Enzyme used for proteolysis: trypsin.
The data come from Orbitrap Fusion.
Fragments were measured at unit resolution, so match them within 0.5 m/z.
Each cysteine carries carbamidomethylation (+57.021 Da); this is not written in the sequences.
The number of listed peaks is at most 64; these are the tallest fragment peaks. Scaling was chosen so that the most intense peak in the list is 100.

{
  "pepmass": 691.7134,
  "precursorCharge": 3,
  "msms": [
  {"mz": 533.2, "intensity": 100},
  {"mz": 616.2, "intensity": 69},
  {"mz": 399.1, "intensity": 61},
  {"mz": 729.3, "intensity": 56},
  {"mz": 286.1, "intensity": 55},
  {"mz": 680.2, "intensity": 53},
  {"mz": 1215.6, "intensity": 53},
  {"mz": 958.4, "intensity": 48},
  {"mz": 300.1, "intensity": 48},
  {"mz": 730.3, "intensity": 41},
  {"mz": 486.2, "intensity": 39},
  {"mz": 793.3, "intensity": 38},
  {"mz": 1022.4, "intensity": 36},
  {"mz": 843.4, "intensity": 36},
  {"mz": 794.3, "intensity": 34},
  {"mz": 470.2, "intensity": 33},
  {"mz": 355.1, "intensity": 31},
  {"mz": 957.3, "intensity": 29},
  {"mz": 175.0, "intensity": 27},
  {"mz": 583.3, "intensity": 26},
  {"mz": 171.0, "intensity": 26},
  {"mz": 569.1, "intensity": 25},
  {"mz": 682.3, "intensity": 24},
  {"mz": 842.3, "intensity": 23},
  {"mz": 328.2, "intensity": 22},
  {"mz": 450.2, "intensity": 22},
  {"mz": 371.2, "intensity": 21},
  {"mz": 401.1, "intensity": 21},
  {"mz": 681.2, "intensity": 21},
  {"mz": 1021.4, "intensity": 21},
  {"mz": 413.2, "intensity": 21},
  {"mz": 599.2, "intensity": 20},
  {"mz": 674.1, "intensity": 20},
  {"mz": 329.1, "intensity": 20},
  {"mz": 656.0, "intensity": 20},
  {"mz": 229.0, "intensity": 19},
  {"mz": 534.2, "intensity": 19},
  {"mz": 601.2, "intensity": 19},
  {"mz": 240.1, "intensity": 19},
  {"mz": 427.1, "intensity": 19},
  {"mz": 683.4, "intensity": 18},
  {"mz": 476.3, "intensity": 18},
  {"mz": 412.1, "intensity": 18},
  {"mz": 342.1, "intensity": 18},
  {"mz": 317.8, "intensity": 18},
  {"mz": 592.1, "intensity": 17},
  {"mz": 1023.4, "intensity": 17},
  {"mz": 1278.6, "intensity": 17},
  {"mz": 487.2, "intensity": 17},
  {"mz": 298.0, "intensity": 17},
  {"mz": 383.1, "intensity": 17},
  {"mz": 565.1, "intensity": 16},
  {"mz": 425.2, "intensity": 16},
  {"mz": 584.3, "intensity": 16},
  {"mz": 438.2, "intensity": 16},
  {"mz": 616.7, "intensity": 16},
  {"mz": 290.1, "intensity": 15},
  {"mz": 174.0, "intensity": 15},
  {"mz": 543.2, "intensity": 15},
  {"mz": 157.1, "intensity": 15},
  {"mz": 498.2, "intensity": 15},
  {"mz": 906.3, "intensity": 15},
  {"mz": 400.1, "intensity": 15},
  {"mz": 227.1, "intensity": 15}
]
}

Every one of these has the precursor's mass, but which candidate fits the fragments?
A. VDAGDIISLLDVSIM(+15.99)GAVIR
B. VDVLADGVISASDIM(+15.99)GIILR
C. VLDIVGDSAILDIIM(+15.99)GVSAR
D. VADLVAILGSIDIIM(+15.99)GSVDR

Best fit: D
Count of matched b and y ions: 2 for A, 5 for B, 3 for C and 15 for D.

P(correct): 99%
Fragment annotation:
y1-H2O 157.1
b2 171.0
y1 175.0
b3 286.1
y2 290.1
y3-H2O or a4 371.2
b4 399.1
b4 13C 400.1
b10^2+ 470.2
y4 476.3
b5 498.2
y5 533.2
y5 13C 534.2
y6 680.2
y6 13C 681.2
b7 682.3
y7 793.3
b17^2+ 843.4
y8 906.3
y9 1021.4
y12 1278.6